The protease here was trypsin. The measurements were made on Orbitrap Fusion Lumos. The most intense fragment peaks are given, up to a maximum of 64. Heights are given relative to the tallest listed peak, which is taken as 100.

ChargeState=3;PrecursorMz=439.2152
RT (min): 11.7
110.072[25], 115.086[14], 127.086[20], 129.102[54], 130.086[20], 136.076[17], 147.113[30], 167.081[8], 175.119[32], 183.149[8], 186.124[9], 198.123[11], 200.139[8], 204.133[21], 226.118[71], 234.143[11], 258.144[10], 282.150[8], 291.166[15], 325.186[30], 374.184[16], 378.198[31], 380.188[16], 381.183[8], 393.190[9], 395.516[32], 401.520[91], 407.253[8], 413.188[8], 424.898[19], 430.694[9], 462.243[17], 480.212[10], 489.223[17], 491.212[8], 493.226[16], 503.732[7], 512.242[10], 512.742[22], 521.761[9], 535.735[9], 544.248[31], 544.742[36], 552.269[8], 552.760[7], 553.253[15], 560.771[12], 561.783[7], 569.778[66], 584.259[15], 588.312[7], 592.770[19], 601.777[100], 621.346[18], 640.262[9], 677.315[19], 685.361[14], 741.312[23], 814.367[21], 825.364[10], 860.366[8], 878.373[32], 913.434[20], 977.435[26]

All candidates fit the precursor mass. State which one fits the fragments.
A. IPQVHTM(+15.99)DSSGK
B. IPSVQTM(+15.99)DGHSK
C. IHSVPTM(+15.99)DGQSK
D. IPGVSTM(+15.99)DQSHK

Answer: A, IPQVHTM(+15.99)DSSGK. How many b and y ions match? 12 for A, 4 for B, 3 for C and 3 for D.

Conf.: secure, 99%
Peak identities: 147.11: y1, 204.13: y2, 291.17: y3, 378.20: y4, 493.23: y5, 640.26: y6, 741.31: y7, 878.37: y8, 977.44: y9, 489.22: y9²⁺, 553.25: y10²⁺, 601.78: y11²⁺, 401.52: y11³⁺, 129.10: y1-H2O, 130.09: y1-NH3, 186.12: y2-H2O, 677.32: y7-CH4SO, 814.37: y8-CH4SO, 860.37: y8-H2O, 913.43: y9-CH4SO, 480.21: y9-H2O²⁺, 544.25: y10-H2O²⁺, 544.74: y10-NH3²⁺, 569.78: y11-CH4SO²⁺, 592.77: y11-H2O²⁺, 183.15: a2, 325.19: internal-PQV, 462.24: internal-PQVH, 110.07: H immonium